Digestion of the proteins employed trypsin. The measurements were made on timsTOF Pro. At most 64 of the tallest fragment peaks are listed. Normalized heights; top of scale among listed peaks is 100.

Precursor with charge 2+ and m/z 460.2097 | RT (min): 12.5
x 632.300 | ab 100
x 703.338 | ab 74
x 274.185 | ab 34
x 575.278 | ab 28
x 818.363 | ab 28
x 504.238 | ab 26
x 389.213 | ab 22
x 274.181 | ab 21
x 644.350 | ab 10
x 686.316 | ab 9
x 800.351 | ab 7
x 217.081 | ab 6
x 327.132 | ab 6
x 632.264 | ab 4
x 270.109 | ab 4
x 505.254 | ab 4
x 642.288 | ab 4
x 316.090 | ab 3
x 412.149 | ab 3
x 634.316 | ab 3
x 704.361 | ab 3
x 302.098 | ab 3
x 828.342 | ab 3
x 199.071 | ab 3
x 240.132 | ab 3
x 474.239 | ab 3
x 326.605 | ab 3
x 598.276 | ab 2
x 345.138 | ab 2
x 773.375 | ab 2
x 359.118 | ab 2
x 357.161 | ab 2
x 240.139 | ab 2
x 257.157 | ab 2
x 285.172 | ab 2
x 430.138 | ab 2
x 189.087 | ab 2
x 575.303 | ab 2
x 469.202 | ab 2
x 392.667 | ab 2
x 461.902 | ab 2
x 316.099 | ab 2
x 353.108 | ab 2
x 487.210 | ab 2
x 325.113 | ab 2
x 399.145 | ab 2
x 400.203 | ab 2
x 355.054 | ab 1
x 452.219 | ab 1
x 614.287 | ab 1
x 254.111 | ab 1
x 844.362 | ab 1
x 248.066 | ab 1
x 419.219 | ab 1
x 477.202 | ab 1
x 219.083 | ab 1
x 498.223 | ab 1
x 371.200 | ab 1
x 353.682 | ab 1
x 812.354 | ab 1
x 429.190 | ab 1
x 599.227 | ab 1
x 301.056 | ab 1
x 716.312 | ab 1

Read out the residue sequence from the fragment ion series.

The 2+ precursor ion, m/z 460.2097, has neutral mass 918.405 Da.

y ladder (C-terminus first), start = water + proton (19.018):
y2 274.185: +255.167 = a gap that fits R + V (order open)
y3 389.213: +115.028 = D
y4 504.238: +115.025 = D
y5 575.278: +71.040 = A
y6 632.300: +57.022 = G
y7 703.338: +71.038 = A
y8 818.363: +115.025 = D
MH+ - last y ion: 101.05 = T

b series, N-terminal residue first, counted from a proton (1.007):
b2 217.081: +216.074 = a gap that fits D + T, or E + S (order open)
b(n) 345.138: +128.057 = a gap that fits Q, or A + G (order open)

Together the steps give TDAGADD<255.167>, with each open stretch written as its mass.

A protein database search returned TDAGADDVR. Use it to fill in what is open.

The gap of 255.167 is VR, calculated 255.170.
Total: 918.404 Da calculated, 918.405 Da from the precursor.

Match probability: 0.99
Peak annotations: {"y2": 274.185, "y3": 389.213, "y4": 504.238, "y5": 575.278, "y6": 632.300, "y7": 703.338, "y8": 818.363, "b2": 217.081, "b4": 345.138, "y2-17": 257.157, "y3-18": 371.200, "y4-17": 487.210, "y6-18": 614.287, "y7-17": 686.316, "y8-18": 800.351, "b2-18": 199.071, "b3-18": 270.109, "b4-18": 327.132, "a2": 189.087, "int(ADD)": 302.098, "int(GADD)": 359.118}